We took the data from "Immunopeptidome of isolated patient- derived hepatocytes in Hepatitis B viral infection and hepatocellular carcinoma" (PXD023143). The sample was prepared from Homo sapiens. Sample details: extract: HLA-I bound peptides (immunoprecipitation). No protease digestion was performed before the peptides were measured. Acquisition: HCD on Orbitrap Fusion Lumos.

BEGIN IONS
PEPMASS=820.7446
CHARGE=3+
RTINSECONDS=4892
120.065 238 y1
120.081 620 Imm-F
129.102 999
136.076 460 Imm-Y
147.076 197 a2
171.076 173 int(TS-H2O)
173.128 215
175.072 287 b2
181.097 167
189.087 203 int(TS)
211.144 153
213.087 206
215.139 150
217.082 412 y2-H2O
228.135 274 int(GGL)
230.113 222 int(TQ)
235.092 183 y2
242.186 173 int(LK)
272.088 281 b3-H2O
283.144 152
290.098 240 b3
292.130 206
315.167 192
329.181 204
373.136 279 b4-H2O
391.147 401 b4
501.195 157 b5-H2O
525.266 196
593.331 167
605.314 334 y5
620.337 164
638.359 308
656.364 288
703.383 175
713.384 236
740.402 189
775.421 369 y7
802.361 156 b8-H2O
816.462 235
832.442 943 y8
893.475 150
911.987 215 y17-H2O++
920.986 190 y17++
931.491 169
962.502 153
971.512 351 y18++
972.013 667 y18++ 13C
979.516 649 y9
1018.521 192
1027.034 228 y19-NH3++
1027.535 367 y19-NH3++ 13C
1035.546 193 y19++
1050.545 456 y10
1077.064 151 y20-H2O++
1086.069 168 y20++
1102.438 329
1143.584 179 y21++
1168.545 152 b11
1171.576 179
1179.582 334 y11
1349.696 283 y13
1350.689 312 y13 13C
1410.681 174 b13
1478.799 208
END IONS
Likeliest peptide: SSDTQTSLYKGLEAFGGLKLEDT (prob. 99%)
Chemical formula: C107H170N26O40; Theoretical neutral mass: 2459.2068 Da; Precursor error: +2.1 ppm; Intensity explained: 66%; From protein: Hydroxymethylglutaryl-CoA synthase, mitochondrial (HMGCS2, P54868); Residues: 324-346; Species: Homo sapiens; Observed mass: 2459.212 Da